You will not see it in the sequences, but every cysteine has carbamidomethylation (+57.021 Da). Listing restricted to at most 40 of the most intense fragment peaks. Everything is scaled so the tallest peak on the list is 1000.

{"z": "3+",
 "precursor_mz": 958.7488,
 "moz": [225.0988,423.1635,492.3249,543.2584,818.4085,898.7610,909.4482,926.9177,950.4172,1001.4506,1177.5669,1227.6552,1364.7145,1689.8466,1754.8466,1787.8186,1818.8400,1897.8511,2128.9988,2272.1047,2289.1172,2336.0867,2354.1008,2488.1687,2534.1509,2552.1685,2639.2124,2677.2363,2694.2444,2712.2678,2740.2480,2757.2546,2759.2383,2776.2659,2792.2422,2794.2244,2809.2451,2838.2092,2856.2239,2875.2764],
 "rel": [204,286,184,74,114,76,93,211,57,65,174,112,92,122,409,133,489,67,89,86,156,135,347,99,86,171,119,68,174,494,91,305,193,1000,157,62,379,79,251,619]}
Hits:
  HSES[Phospho]PGATELNM[Oxidation]CHSNCQNK[Label:2H(4)]PTLR[Label:13C(6)]: 0.90
PTMs: phosphorylation on S4, oxidation on M12, a SILAC label on K20 and a heavy SILAC label on R24
Precursor mass error: -1.5 ppm
Intensity explained: 24%
Bonds covered: 6 of 23
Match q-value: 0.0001
From protein: Mis18-binding protein 1 (MIS18BP1, Q6P0N0)
Protein positions: 538-561
Neutral mass: 2873.225 Da
Order not shown by the fragments: H1-S2, E3-S4, P5-A7, T8-C13, S15-K20, P21-R24
Peak assignments:
225.0988: b2
423.1635: b4-H3PO4
492.3249: y4
1177.5669: y20²⁺
1227.6552: y10
1364.7145: y11
2128.9988: y17
2336.0867: y20-H2O
2354.1008: y20
2552.1685: y22-H3PO4
2639.2124: y23-H3PO4

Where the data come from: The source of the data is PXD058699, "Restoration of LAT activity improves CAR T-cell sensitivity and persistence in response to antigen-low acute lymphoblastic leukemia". Species of origin: Homo sapiens. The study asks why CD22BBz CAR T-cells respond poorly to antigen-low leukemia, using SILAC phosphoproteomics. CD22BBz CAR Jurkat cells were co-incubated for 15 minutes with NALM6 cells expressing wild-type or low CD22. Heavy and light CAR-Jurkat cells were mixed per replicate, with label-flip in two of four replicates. Enzymatic digestion was performed using trypsin. The spectra were recorded on Q Exactive HF-X. The peak lists were processed by MaxQuant, which moves fragments of known charge to their 1+ m/z.